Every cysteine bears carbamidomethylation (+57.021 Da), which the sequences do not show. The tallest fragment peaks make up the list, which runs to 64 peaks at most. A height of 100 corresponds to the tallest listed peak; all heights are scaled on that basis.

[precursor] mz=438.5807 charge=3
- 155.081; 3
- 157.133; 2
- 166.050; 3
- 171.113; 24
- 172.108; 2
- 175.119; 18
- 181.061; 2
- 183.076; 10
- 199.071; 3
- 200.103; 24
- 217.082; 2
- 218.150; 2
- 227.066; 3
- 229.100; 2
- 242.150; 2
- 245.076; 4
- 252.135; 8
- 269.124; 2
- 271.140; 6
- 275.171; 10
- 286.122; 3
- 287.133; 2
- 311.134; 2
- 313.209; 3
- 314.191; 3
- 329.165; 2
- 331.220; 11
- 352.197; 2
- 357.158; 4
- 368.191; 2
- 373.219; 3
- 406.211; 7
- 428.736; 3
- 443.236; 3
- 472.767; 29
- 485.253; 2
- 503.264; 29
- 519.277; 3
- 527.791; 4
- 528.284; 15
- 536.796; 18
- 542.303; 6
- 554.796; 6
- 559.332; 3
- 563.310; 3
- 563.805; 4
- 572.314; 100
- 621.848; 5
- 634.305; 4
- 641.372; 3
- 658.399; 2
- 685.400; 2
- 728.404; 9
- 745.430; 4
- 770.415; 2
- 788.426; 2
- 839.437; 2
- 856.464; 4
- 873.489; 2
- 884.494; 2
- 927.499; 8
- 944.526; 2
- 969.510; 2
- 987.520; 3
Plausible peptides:
1. AVAQAQSVVERR (0.99)
Chemical formula: C54H96N20O18
Error: -0.7 ppm
Share of listed intensity explained: 71%
Protein match: Beta sliding clamp (dnaN, Q5LWV3)
Protein positions: 13-24
Taxon: Ruegeria pomeroyi
Measured neutral mass: 1312.720 Da
Residues whose order the peaks leave open: V9-E10
Fragment ions:
- 155.081; 3 [?]
- 157.133; 2 [?]
- 166.050; 3 [?]
- 171.113; 24 [b2]
- 172.108; 2 [int AQ-28]
- 175.119; 18 [y1]
- 181.061; 2 [?]
- 183.076; 10 [?]
- 199.071; 3 [?]
- 200.103; 24 [int AQ]
- 217.082; 2 [?]
- 218.150; 2 [?]
- 227.066; 3 [?]
- 229.100; 2 [?]
- 242.150; 2 [b3]
- 245.076; 4 [?]
- 252.135; 8 [?]
- 269.124; 2 [int AQS-18]
- 271.140; 6 [int AQA]
- 275.171; 10 [?]
- 286.122; 3 [?]
- 287.133; 2 [int AQS]
- 311.134; 2 [?]
- 313.209; 3 [y2-18]
- 314.191; 3 [y2-17]
- 329.165; 2 [?]
- 331.220; 11 [y2]
- 352.197; 2 [b4-18]
- 357.158; 4 [?]
- 368.191; 2 [?]
- 373.219; 3 [y6^2]
- 406.211; 7 [?]
- 428.736; 3 [y7-17^2]
- 443.236; 3 [y3-17]
- 472.767; 29 [y8^2]
- 485.253; 2 [?]
- 503.264; 29 [?]
- 519.277; 3 [?]
- 527.791; 4 [y9-18^2]
- 528.284; 15 [y9-17^2]
- 536.796; 18 [y9^2]
- 542.303; 6 [y4-17]
- 554.796; 6 [?]
- 559.332; 3 [y4]
- 563.310; 3 [y10-18^2]
- 563.805; 4 [y10-17^2]
- 572.314; 100 [y10^2]
- 621.848; 5 [y11^2]
- 634.305; 4 [?]
- 641.372; 3 [y5-17]
- 658.399; 2 [y5]
- 685.400; 2 [?]
- 728.404; 9 [y6-17]
- 745.430; 4 [y6]
- 770.415; 2 [?]
- 788.426; 2 [?]
- 839.437; 2 [?]
- 856.464; 4 [y7-17]
- 873.489; 2 [y7]
- 884.494; 2 [?]
- 927.499; 8 [y8-17]
- 944.526; 2 [y8]
- 969.510; 2 [?]
- 987.520; 3 [?]

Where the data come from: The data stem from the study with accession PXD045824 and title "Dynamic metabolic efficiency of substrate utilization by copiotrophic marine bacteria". Species listed for the study: Alteromonas macleodii and Ruegeria pomeroyi DSS-3. For digestion, trypsin was used. Analysis was carried out on Orbitrap Fusion.